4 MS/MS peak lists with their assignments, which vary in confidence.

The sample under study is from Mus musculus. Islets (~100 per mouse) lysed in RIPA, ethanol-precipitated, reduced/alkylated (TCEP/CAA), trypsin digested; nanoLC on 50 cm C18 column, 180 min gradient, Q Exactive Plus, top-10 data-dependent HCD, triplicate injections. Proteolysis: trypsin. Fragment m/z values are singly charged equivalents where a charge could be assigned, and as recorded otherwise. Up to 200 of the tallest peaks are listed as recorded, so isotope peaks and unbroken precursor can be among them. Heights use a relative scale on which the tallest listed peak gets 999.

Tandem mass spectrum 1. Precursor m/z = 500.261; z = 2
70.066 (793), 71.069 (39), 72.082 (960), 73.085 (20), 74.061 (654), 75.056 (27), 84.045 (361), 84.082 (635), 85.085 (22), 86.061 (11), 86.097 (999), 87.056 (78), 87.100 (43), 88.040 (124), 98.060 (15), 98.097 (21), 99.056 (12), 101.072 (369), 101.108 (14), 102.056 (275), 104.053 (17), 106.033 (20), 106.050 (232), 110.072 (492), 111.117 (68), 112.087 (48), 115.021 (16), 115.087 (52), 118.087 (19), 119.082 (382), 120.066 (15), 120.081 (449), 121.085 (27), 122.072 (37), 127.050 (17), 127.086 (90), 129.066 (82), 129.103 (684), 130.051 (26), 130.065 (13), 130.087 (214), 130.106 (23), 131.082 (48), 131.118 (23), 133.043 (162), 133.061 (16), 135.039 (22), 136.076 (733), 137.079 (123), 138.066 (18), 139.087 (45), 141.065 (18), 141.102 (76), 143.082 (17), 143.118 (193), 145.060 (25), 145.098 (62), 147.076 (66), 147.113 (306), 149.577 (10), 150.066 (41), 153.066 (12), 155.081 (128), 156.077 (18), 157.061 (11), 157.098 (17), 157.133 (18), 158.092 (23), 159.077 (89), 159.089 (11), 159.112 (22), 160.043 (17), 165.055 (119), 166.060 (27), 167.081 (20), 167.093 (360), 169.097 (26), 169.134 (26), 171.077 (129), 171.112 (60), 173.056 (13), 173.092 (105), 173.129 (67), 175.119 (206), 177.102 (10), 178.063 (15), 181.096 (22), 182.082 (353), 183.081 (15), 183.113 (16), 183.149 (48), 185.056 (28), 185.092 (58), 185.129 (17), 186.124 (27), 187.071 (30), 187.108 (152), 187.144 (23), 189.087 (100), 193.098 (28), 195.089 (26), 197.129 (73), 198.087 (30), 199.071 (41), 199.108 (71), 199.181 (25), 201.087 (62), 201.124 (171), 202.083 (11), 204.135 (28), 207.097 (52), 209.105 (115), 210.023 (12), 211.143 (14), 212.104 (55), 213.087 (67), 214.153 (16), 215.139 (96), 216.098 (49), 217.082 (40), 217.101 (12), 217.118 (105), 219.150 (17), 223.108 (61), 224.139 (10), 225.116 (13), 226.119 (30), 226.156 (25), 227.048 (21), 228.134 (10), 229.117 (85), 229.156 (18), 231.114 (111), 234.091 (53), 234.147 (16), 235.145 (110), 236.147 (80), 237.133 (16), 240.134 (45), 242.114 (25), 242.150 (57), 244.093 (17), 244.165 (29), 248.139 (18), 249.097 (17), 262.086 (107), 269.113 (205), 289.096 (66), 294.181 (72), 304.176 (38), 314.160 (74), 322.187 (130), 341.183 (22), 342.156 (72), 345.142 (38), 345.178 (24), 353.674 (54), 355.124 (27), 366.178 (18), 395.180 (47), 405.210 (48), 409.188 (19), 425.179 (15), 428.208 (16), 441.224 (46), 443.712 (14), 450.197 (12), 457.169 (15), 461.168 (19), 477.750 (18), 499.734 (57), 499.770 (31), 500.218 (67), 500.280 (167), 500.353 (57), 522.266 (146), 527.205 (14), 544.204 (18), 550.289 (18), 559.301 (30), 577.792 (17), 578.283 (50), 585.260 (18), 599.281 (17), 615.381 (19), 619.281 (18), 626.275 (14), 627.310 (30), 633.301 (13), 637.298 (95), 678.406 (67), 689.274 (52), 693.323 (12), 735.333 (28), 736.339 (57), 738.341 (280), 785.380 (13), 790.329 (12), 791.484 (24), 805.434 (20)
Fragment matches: none made
Putative IDs: none found

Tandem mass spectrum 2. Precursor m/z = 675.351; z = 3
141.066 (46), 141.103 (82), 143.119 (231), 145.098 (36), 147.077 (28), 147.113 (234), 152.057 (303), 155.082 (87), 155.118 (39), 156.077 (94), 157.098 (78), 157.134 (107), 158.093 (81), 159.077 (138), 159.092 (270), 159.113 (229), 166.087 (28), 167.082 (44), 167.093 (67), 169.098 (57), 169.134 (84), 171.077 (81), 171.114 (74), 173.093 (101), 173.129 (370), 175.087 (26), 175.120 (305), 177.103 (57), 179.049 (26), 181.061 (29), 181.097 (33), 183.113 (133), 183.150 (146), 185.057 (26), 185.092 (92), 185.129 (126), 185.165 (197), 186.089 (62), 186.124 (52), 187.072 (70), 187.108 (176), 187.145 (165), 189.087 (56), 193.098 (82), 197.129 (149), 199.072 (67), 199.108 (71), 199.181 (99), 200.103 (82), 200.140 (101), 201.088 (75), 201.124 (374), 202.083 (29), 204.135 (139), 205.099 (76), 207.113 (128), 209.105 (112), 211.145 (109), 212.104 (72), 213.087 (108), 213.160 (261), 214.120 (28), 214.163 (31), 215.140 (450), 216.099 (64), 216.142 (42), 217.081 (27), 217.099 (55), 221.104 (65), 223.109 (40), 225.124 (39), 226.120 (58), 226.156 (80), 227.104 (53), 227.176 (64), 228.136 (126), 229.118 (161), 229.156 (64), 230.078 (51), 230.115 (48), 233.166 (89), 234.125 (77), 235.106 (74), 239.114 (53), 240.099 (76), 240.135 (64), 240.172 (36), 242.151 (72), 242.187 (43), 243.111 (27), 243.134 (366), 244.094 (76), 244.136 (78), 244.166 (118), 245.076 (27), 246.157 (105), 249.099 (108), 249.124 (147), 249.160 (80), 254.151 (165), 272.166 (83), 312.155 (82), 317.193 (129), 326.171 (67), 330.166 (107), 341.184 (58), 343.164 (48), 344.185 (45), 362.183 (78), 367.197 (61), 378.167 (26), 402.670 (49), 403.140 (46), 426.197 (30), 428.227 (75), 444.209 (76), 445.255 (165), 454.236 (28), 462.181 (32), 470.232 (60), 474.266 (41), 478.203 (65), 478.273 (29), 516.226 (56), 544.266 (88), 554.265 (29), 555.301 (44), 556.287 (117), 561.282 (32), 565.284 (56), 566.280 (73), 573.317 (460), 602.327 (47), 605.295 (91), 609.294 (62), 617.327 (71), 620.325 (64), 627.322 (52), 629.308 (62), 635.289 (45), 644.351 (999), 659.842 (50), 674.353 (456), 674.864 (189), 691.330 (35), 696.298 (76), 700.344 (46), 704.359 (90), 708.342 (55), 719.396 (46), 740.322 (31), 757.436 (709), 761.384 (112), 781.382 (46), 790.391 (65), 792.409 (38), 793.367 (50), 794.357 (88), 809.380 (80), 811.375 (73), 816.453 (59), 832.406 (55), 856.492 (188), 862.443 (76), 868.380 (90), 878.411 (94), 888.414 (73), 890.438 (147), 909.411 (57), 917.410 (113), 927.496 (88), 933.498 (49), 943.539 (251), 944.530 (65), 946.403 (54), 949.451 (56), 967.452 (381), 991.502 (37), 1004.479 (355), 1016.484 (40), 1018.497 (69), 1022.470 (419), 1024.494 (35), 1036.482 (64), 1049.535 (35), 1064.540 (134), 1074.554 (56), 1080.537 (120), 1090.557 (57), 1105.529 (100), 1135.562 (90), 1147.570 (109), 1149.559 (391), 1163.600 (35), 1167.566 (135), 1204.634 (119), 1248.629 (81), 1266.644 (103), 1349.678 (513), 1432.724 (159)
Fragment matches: 175.12: y1, 246.16: y2, 317.19: y3, 445.26: y4, 573.32: y5, 644.35: y6, 757.44: y7, 856.49: y8, 943.54: y9, 159.08: b2, 272.17: b3, 740.32: b7, 811.38: b8, 868.38: b9, 967.45: b10, 1080.54: b11, 1167.57: b12, 1266.64: b13, 158.09: y1-NH3, 428.23: y4-NH3, 556.29: y5-NH3, 627.32: y6-NH3, 141.07: b2-H2O, 254.15: b3-H2O, 341.18: b4-H2O, 949.45: b10-H2O, 1149.56: b12-H2O, 1248.63: b13-H2O, 244.17: a3, 228.14: internal-AGV
Putative IDs: {"GTLSDEHAGVISVLAQQAAR at M+1": 0.90}

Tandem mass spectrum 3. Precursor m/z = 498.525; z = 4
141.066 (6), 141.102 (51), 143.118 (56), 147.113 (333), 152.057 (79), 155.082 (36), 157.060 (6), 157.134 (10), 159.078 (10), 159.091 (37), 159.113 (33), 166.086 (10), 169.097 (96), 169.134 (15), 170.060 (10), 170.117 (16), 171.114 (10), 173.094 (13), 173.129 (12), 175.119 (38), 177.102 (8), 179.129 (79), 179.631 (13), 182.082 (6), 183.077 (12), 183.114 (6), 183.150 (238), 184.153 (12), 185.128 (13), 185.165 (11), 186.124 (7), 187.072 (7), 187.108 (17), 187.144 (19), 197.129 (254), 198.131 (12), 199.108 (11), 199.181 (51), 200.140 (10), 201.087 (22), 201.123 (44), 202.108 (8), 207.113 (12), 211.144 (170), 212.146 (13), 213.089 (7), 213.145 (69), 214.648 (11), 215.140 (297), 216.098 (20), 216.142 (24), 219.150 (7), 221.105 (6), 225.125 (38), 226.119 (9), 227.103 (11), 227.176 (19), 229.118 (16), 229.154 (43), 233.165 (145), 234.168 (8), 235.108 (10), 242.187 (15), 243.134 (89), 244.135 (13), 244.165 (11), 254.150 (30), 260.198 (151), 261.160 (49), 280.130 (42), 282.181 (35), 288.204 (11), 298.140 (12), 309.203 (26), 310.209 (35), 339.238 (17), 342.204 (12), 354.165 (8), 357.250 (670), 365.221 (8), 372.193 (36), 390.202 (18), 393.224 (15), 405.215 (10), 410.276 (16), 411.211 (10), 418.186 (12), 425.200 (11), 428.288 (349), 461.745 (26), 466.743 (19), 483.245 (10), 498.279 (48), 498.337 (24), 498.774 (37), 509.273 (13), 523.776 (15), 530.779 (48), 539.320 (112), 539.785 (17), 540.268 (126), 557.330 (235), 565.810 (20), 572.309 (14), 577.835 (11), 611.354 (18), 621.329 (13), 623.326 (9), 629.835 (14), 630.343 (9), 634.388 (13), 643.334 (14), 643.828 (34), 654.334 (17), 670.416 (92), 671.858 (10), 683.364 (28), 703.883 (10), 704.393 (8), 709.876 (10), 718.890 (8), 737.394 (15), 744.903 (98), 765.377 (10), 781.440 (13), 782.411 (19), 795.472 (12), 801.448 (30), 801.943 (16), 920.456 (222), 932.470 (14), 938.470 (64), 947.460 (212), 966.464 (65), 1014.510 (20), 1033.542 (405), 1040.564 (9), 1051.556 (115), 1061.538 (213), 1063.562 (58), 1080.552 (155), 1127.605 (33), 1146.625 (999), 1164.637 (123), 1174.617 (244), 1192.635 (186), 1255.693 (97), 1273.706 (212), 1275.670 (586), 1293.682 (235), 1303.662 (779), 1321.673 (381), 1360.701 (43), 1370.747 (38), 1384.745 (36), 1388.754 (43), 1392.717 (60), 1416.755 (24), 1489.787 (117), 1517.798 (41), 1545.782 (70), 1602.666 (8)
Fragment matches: 147.11: y1, 260.20: y2, 357.25: y3, 179.13: y3^2, 428.29: y4, 214.65: y4^2, 557.33: y5, 670.42: y6, 1063.56: y9, 1273.71: y11, 744.90: y13^2, 801.45: y14^2, 243.13: b2, 390.20: b3, 1321.67: b11, 242.19: y2-H2O, 339.24: y3-H2O, 410.28: y4-H2O, 539.32: y5-H2O, 932.47: y8-H2O, 466.74: y8-H2O^2, 523.78: y9-NH3^2, 1255.69: y11-H2O, 1384.75: y12-NH3, 225.13: b2-H2O, 372.19: b3-H2O, 572.31: b5-H2O, 1303.66: b11-H2O, 1416.76: b12-H2O, 1545.78: b13-H2O, 215.14: a2, 1293.68: a11, 280.13: internal-EAP-H2O, 282.18: internal-APL, 298.14: internal-EAP, 179.63: y3^2+i, 216.14: a2+i, 244.14: b2+i, 801.94: y14^2+i
Putative IDs: {"EIFLSQPILLELEAPLK with a calcium ion in place of two protons (+37.947 Da); the site is not settled": 0.90}

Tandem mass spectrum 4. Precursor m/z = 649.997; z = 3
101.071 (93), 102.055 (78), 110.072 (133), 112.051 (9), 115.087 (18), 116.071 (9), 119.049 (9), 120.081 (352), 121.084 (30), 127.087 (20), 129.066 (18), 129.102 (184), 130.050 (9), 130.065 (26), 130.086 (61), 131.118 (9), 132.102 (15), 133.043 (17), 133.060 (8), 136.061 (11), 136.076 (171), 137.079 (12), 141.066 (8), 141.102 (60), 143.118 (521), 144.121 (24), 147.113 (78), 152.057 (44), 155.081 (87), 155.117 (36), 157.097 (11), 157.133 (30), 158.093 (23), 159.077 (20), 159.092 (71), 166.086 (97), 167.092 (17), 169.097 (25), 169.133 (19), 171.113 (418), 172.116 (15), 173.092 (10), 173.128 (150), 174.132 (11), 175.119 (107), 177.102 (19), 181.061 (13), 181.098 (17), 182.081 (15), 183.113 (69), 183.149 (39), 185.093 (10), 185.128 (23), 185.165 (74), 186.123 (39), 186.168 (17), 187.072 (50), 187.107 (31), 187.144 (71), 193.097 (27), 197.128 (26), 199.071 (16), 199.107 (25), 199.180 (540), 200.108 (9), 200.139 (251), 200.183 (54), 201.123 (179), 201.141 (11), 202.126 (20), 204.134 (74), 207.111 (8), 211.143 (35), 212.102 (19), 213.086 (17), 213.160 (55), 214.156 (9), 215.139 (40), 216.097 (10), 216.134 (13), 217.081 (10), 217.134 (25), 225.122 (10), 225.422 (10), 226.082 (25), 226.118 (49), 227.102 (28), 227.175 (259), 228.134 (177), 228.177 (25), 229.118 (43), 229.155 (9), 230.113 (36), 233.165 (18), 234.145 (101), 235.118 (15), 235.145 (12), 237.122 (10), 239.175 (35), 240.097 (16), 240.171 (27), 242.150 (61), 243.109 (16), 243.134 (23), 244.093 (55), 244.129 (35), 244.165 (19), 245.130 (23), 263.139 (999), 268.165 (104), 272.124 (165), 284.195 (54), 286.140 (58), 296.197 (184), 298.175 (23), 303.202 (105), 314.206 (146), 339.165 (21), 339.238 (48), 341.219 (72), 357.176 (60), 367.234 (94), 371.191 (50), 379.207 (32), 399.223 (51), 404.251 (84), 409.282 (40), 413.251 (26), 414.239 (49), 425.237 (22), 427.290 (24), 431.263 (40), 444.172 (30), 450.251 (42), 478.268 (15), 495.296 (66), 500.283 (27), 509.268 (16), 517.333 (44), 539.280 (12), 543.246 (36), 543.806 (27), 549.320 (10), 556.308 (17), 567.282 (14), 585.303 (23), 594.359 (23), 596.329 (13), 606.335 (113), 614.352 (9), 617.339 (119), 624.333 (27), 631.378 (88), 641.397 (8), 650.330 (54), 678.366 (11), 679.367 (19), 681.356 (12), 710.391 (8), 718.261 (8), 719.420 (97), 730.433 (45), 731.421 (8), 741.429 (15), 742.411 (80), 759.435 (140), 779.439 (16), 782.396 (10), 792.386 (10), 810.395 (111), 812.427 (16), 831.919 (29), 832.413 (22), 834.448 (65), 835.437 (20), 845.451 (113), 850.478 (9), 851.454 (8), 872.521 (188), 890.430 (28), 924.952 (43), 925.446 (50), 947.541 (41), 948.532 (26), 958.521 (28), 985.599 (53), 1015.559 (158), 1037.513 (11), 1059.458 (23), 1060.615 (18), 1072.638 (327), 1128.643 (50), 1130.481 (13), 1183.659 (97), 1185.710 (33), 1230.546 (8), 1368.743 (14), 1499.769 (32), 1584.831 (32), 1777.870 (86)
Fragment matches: 175.12: y1, 379.21: y3, 450.25: y4, 549.32: y5, 606.34: y6, 719.42: y7, 834.45: y8, 947.54: y9, 1060.62: y10, 1499.77: y13, 831.92: y14^2, 1777.87: y15, 924.95: y16^2, 171.11: b2, 286.14: b3, 158.09: y1-NH3, 143.12: a2, 228.13: internal-GVA, 341.22: internal-IGVA, 399.22: internal-IDIG, 110.07: immonium H, 120.08: immonium F, 136.08: immonium Y, 121.08: immonium F+i, 137.08: immonium Y+i, 144.12: a2+i, 172.12: b2+i, 925.45: y16^2+i
Putative IDs: {"VADYM[Carbamidomethyl]NHLIDIGVAGFR": 0.40, "VADYMNH[Carbamidomethyl]LIDIGVAGFR": 0.35}
Too few site-determining ions to place the modification firmly.